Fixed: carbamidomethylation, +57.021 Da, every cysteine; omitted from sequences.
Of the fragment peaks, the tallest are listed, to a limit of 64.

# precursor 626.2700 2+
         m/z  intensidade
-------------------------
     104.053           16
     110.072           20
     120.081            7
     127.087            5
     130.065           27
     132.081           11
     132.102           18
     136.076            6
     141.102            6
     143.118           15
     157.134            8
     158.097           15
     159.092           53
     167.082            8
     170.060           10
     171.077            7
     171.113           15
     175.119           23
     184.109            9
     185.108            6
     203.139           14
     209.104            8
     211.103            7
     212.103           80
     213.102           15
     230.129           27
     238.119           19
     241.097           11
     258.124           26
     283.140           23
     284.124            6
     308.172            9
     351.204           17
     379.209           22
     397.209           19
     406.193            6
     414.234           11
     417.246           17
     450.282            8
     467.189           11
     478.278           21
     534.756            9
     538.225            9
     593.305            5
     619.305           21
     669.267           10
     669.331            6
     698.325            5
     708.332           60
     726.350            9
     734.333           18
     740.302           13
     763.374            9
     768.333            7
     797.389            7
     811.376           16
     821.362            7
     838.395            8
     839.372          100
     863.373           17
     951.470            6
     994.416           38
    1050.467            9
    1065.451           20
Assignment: WAMEDSDLER (prob. 0.99)
Mods: none
Formula: C52H78N14O20S
Monoisotopic mass: 1250.5238 Da
Termini: one end was not made by the enzyme
Peak labels:
- y1, 175.119
- y3, 417.246
- y5, 619.305
- y6, 734.333
- y7, 863.373
- y8, 994.416
- y9, 1065.451
- b2, 258.124
- a2, 230.129
- imm M, 104.053
- imm W, 159.092

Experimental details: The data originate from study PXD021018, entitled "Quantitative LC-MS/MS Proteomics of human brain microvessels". Organism: Homo sapiens. Conditions of this sample: material: brain microvessels; extract: tryptic peptides (FASP). The digestion used trypsin. Acquisition details: instrument Q Exactive HF, fragmentation HCD.